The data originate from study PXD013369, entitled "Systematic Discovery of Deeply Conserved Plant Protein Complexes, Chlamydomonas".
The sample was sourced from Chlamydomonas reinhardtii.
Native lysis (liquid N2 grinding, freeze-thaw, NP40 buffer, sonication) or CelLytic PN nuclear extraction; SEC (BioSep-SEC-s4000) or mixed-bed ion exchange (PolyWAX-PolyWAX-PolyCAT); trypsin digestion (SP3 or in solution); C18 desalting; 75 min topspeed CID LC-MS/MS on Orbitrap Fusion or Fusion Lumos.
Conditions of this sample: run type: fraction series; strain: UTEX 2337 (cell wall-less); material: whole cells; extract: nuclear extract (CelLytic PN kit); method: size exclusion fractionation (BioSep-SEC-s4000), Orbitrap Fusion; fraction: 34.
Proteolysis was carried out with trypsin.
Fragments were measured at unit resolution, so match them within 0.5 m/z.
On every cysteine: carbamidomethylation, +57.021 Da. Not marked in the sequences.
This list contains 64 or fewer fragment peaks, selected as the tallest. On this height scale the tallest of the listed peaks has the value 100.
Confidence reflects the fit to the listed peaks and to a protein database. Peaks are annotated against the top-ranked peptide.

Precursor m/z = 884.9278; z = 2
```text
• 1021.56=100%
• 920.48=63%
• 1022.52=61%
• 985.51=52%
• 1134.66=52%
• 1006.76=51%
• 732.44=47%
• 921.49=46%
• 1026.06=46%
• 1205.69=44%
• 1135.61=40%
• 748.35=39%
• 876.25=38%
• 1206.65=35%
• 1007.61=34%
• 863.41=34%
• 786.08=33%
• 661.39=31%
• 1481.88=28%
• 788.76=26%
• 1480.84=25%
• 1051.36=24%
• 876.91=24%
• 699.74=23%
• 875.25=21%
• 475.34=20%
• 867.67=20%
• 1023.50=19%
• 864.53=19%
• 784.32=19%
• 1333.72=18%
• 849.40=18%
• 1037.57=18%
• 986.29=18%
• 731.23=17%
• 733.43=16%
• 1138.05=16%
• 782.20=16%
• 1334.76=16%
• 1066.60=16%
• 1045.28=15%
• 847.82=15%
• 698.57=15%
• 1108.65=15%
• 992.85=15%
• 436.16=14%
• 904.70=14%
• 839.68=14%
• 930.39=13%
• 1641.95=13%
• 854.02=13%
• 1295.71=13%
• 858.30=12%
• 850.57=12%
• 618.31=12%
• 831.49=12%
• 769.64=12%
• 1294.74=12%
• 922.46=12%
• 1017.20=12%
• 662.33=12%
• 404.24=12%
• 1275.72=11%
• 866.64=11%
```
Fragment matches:
mz,ion
404.24,y(3)
436.16,b(3)
475.34,y(4)
618.31,b(5)-NH3
661.39,y(5)
662.33,y(5) M+1
732.44,y(6)
733.43,y(6) M+1
748.35,b(6)
831.49,b(7)-H2O
849.40,b(7)
850.57,b(7) M+1
863.41,y(7)
864.53,y(7) M+1
876.25,parent-H2O++
920.48,y(8)
921.49,y(8) M+1
1021.56,y(9)
1022.52,y(9) M+1
1037.57,b(9)
1108.65,b(10)
1134.66,y(10)
1135.61,y(10) M+1
1205.69,y(11)
1206.65,y(11) M+1
1294.74,b(11)
1333.72,y(12)
1334.76,y(12) M+1
1480.84,y(13)
1481.88,y(13) M+1
Peptide: KCFQALTGMAWATQR (99%)
Mods: only the fixed ones; Elemental formula: C77H121N23O21S2; Monoisotopic mass: 1767.8549 Da; Matched intensity: 57%; Bonds covered: 11 of 14; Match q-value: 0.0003; Source protein: Uncharacterized protein (CHLRE_07g322800v5, A0A2K3DJ58); Organism: Chlamydomonas reinhardtii; Measured neutral mass: 1767.841 Da